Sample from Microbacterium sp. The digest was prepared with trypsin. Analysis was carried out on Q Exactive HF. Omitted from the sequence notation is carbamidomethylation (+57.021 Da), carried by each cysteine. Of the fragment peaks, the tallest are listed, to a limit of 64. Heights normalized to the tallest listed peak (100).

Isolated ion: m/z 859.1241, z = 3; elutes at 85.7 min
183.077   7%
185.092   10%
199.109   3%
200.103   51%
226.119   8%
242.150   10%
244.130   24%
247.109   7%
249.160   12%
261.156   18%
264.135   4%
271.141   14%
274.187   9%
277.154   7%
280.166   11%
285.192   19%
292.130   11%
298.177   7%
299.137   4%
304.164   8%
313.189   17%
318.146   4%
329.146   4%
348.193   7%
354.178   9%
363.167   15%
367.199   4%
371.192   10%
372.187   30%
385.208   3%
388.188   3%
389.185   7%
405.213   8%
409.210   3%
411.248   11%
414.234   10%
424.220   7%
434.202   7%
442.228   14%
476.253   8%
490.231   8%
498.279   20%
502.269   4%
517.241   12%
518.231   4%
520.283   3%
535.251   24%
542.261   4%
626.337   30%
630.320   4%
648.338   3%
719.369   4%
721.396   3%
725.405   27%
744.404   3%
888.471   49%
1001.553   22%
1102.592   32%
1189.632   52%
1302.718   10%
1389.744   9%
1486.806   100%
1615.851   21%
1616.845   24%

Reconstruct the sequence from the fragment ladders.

Precursor m/z = 859.1241, charge = 3+, neutral mass = 2574.350 Da.

The y ions, taken from the C-terminus, build up from water plus a proton (19.018):
y2 274.187: +255.169 = maybe R + V; order not shown
y3 411.248: +137.061 = H
y4 498.279: +87.031 = S
y5 626.337: +128.058 = Q
y6 725.405: +99.068 = V
y7 888.471: +163.066 = Y
y8 1001.553: +113.082 = L/I
y9 1102.592: +101.039 = T
y10 1189.632: +87.040 = S
y11 1302.718: +113.086 = L/I
y12 1389.744: +87.026 = S
y13 1486.806: +97.062 = P
y14 1615.851: +129.045 = E
Between the last y ion and the whole peptide (MH+): 959.51 = a gap that this step does not resolve

We read the b series from the N-terminus, starting from a proton (1.007):
b ion 244.130: +243.123 = maybe D + K, or R + S; order not shown
b ion 372.187: +128.057 = Q
b ion 535.251: +163.064 = Y
b ion 648.338: +113.087 = L/I
b ion 719.369: +71.031 = A

Joining the ladders at b 719.369 and y 1615.851: 241.15 = maybe L/I + Q; order not shown

From these steps alone: (243.123 Da)QYLA(241.15 Da)EPSLSTLYVQSH(255.169 Da). Leu and Ile weigh the same, so both are written L.

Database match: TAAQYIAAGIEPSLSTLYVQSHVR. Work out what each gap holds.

243.123 = TAA (calculated 243.122)
241.15 = AGI (calculated 241.143)
255.169 = VR (calculated 255.170)
The peptide's calculated mass is 2574.344 Da.

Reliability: 0.99
Assigned peaks:
- internal PS, 185.092
- internal AQ, 200.103
- b3-H2O+, 226.119
- internal AGI, 242.150
- b3+, 244.130
- internal YI-CO, 249.160
- internal QY-CO, 264.135
- internal AAQ, 271.141
- y2+, 274.187
- internal YI, 277.154
- internal PSL-H2O, 280.166
- internal QY, 292.130
- internal PSL, 298.177
- internal IAAG, 313.189
- internal YIA, 348.193
- b4-H2O+, 354.178
- internal AQY, 363.167
- internal AGIE, 371.192
- b4+, 372.187
- internal PSLS, 385.208
- internal QYI, 405.213
- y3+, 411.248
- internal AAQY, 434.202
- internal AQYI, 476.253
- y4+, 498.279
- b5-H2O+, 517.241
- b5-NH3+, 518.231
- b5+, 535.251
- y5+, 626.337
- b6-H2O+, 630.320
- b6+, 648.338
- b7+, 719.369
- y6+, 725.405
- y7+, 888.471
- y8+, 1001.553
- y9+, 1102.592
- y10+, 1189.632
- y11+, 1302.718
- y12+, 1389.744
- y13+, 1486.806
- y14+, 1615.851
- y14+ 13C, 1616.845